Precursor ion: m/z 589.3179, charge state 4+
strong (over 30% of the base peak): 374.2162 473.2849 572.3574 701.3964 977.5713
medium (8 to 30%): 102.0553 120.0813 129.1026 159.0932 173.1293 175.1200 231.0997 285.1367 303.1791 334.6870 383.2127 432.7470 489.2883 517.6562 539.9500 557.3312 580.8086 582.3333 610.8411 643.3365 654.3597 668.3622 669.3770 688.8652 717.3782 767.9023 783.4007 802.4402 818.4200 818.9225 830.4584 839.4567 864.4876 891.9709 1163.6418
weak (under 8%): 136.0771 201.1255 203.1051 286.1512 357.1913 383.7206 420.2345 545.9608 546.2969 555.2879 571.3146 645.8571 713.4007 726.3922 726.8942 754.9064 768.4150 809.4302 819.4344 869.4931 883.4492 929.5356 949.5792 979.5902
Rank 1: FHNRIPVIWGSSGTTEVVAQR (confidence 0.99)
Mods: none
Formula: C105H164N32O30
Monoisotopic mass: 2353.2291 Da
Bond coverage: 17 of 20
Source protein: Bifunctional phosphoglucose/phosphomannose isomerase (SAMN02745219_00584, A0A1M6C3N7)
Position in protein: 210-230
Observed mass: 2353.242 Da
Specificity: one end was not made by the enzyme
Peak assignments: 102.0553 is Imm-E; 120.0813 is Imm-F; 159.0932 is Imm-W; 175.1200 is y1; 203.1051 is internal TT; 231.0997 is internal TE; 285.1367 is b2; 286.1512 is y2-NH3; 303.1791 is y2; 334.6870 is b5 2+; 357.1913 is y3-NH3; 374.2162 is y3; 383.2127 is b6 2+; 432.7470 is b7 2+; 473.2849 is y4; 489.2883 is b8 2+; 555.2879 is b4; 572.3574 is y5; 582.3333 is b9 2+; 610.8411 is b10 2+; 654.3597 is b11 2+; 668.3622 is b5; 688.8652 is b12-H2O 2+; 701.3964 is y6; 717.3782 is b13-H2O 2+; 726.3922 is b13 2+; 726.8942 is b13 2+ isotope; 767.9023 is b14-H2O 2+; 802.4402 is y7; 818.4200 is b15-H2O 2+; 818.9225 is b15-NH3 2+; 864.4876 is b7; 883.4492 is b16-NH3 2+; 891.9709 is y17-NH3 2+; 949.5792 is a8; 977.5713 is b8; 1163.6418 is b9

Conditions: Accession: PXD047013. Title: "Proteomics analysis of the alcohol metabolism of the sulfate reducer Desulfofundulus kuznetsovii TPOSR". The biological material was derived from Desulfofundulus sp. TPOSR. Sample details: strain: TPOSR (DSM 110707); genome: GCF_011393055.1; material: cells; treatment: lactate (20 mM) as electron donor; time: mid-exponential phase. Digestion: trypsin. How were the spectra acquired? On Orbitrap Exploris 480, using HCD.